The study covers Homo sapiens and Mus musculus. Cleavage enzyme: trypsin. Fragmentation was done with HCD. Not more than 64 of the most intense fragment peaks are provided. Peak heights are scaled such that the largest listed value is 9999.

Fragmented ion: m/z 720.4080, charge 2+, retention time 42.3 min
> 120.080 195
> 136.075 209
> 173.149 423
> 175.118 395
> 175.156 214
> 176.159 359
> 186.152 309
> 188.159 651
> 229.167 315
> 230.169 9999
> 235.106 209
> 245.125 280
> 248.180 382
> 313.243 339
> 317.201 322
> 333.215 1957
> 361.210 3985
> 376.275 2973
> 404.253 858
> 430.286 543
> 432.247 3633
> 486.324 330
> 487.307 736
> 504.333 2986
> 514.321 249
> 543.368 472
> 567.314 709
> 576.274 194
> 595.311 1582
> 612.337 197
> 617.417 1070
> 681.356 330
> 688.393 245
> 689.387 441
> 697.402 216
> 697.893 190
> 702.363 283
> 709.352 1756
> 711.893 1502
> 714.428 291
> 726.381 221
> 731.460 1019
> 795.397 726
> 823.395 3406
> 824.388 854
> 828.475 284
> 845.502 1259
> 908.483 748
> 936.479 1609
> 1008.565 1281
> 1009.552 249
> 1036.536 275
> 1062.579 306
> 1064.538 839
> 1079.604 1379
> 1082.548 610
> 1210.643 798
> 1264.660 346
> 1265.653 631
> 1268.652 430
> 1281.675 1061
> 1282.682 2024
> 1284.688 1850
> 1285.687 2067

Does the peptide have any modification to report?
Yes, it has a TMT 6/10/11-plex tag on the N-terminus and a TMT 6/10/11-plex tag on K8.

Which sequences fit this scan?
(tmt)-MAYNNIQK(tmt), firm

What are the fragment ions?
136.08: immonium Y
230.17: whole tag
235.11: int(AY)
333.22: a1
361.21: b1
376.28: y1
404.25: a2
432.25: b2
486.32: y2-H2O
487.31: y2-NH3
504.33: y2
567.31: a3
595.31: b3
617.42: y3
681.36: a4
709.35: b4
711.89: prec-NH3(2+)
714.43: y4-NH3
731.46: y4
795.40: a5
823.40: b5
828.48: y5-NH3
845.50: y5
908.48: a6
936.48: b6
1008.57: y6
1036.54: a7
1062.58: y7-NH3
1064.54: b7
1079.60: y7

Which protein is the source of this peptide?
Torsin-1A-interacting protein 1 (Tor1aip1, Q921T2, Mus musculus), residues 314 to 321.

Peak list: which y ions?
y1, y2, y3, y4, y5, y6 and y7.

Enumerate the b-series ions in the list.
b1, b2, b3, b4, b5, b6 and b7.

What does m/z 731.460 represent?
For m/z 731.460, the assignment is y4: the last 4 residues (NIQK), charge 1+.